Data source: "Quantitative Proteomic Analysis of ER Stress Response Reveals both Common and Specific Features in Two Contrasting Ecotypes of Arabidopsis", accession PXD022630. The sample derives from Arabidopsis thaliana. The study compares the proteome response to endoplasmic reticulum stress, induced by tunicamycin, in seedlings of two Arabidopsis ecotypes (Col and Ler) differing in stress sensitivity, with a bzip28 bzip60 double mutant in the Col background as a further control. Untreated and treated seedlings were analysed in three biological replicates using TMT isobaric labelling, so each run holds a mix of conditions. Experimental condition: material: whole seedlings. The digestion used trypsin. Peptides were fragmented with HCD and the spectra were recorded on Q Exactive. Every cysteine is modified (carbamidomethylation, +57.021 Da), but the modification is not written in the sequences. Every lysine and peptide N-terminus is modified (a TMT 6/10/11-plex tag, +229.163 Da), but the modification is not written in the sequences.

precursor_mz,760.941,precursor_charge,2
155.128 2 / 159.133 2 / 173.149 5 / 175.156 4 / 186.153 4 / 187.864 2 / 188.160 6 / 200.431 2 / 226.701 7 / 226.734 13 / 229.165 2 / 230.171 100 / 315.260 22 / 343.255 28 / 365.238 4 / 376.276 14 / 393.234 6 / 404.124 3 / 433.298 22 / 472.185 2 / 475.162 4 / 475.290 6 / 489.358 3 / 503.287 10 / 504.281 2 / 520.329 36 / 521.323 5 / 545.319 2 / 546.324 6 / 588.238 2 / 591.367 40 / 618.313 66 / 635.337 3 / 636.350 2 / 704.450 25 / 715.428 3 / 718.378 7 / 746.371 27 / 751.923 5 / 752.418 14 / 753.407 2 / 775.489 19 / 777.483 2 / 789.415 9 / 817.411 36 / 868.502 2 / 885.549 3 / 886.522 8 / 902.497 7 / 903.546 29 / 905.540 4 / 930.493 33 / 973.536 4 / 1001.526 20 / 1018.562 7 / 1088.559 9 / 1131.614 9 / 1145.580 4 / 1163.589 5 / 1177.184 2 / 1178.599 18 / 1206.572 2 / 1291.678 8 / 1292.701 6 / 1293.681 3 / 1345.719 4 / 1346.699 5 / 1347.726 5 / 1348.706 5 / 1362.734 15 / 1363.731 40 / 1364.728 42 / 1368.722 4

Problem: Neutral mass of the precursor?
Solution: 1519.867 Da, from (m/z − 1.00728) × 2.

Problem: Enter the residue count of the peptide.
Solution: Length: 10 residues.

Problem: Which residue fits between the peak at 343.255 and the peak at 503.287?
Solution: The step is 160.032; cysteine (C) with carbamidomethylation has residue mass 160.031 and matches it.

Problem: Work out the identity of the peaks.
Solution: 376.276 = y1 +K; 433.298 = y2 +G; 520.329 = y3 +S; 591.367 = y4 +A; 704.450 = y5 +L; 775.489 = y6 +A; 903.546 = y7 +Q; 1178.599 = y9 +CD; 343.255 = b1 +L; 503.287 = b2 +C; 618.313 = b3 +D; 746.371 = b4 +Q; 817.411 = b5 +A; 930.493 = b6 +L; 1001.526 = b7 +A; 1088.559 = b8 +S; 1145.580 = b9 +G; 886.522 = y7-NH3; 315.260 = a1; 475.290 = a2; 718.378 = a4; 789.415 = a5; 902.497 = a6; 973.536 = a7; 751.923 = precursor-H2O^2; 752.418 = precursor-NH3^2; 404.124 = internal CDQ; 475.162 = internal CDQA; 230.171 = tag ion

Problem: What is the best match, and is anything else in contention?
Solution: LCDQALASGK
Confidence: high

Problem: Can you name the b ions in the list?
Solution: b1, b2, b3, b4, b5, b6, b7, b8 and b9.

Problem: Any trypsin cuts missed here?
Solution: No, none.